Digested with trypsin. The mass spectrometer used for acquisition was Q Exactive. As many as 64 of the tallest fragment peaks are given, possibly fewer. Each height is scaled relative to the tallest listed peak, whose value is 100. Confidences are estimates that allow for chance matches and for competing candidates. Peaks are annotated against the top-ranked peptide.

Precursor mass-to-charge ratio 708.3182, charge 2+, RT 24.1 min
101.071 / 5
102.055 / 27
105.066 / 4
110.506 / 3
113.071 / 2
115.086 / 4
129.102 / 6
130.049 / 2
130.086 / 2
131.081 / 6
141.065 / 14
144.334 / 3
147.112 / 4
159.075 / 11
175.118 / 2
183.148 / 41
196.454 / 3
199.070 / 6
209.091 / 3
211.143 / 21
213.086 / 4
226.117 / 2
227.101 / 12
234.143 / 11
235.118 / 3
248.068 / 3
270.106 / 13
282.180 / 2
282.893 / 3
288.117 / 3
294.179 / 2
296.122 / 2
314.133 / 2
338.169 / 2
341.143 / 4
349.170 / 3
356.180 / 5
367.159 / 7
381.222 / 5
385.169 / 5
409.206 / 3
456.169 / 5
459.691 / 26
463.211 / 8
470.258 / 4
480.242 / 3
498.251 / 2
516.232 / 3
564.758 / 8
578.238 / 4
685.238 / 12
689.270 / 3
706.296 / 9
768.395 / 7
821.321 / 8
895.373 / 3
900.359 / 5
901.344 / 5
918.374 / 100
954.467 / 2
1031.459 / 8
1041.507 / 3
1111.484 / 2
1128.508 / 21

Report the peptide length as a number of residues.
It contains 13 residues.

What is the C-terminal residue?
K, lysine.

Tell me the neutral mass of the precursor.
1414.622 Da, i.e. (m/z − 1.00728) × 2.

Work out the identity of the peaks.
147.112,y1
234.143,y2
349.170,y3
463.211,y4
578.238,y5
706.296,y6
821.321,y7
918.374,y8
459.691,y8^2+
1031.459,y9
516.232,y9^2+
1128.508,y10
564.758,y10^2+
159.075,b2
288.117,b3
385.169,b4
498.251,b5
129.102,y1-H2O
130.086,y1-NH3
689.270,y6-NH3
900.359,y8-H2O
901.344,y8-NH3
1111.484,y10-NH3
141.065,b2-H2O
270.106,b3-H2O
367.159,b4-H2O
480.242,b5-H2O
131.081,a2
470.258,a5
183.148,int. PL-CO
209.091,int. EP-H2O
211.143,int. PL
213.086,int. PD
227.101,int. EP
296.122,int. SEP-H2O
314.133,int. SEP
341.143,int. PDQ
456.169,int. PDQD
685.238,int. PDQDND
101.071,Imm-Q
102.055,Imm-E

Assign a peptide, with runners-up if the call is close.
ASEPLPDQDNDSK
Confidence: almost certain

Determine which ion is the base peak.
m/z 918.374 corresponds to y8, i.e. the last 8 residues (PDQDNDSK), charge 1+.

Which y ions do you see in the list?
y1, y2, y3, y4, y5, y6, y7, y8, y9 and y10.

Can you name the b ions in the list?
b2, b3, b4 and b5.